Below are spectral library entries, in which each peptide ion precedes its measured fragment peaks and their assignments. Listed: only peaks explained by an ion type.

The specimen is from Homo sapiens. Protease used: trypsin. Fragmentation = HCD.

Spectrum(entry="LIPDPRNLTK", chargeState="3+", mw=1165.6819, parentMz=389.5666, mz_values=[129.102,130.086,147.112,185.092,199.180,213.087,227.175,230.149,248.160,254.161,314.177,355.719,356.212,364.724,368.203,461.757,462.251,470.763,481.286,582.335,693.367,710.427,711.418,728.440,843.459], intensity_values=[0.12,0.11,0.12,0.08,0.54,0.24,0.12,0.01,0.04,0.02,0.02,0.06,0.04,1.00,0.03,0.01,0.02,0.22,0.08,0.12,0.01,0.02,0.02,0.24,0.01], ann=["y1-H2O","y1-NH3","y1","int PD-CO","a2","int PD","b2","y2-H2O","y2","int PR","y8+++","y6-H2O++","y6-NH3++","y6++","int PRN","y8-H2O++","y8-NH3++","y8++","int PRNL","int PRNLT","int PDPRNL","y6-H2O","y6-NH3","y6","y7"])
Confidence: almost certain